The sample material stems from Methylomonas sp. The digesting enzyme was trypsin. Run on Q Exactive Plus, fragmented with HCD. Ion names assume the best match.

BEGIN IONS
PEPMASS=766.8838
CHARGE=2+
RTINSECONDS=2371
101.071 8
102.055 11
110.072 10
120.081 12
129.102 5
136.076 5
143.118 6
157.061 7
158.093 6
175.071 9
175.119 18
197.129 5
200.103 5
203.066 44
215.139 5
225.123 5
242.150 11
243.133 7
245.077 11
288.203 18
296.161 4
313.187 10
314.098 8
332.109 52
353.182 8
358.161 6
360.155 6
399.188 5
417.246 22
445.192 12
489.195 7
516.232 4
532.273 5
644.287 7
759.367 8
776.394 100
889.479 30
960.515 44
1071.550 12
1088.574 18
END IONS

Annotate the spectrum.
776.394,y(6)
332.109,b(3)
203.066,b(2)
960.515,y(8)
889.479,y(7)
417.246,y(3)
1088.574,y(9)
288.203,y(2)
175.119,y(1)
120.081,immonium F
1071.550,y(9)-NH3
445.192,b(4)
102.055,immonium E
245.077,int DE
242.150,int LQ
313.187,int LQA
175.071,a(2)
314.098,b(3)-H2O
101.071,immonium Q
759.367,y(6)-NH3
243.133,int EL
489.195,int PFDE
644.287,b(6)
358.161,int DEL
360.155,int PFD
158.093,y(1)-NH3
225.123,int EL-H2O
215.139,int EL-CO
200.103,int QA
532.273,y(4)

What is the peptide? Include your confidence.
SDELQALPFDELR 0.99

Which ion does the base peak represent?
That's y(6) at m/z 776.394, in other words the last 6 residues (PFDELR), charge 1+.

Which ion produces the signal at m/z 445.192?
The signal at m/z 445.192 corresponds to b(4), namely the first 4 residues (SDEL), charge 1+.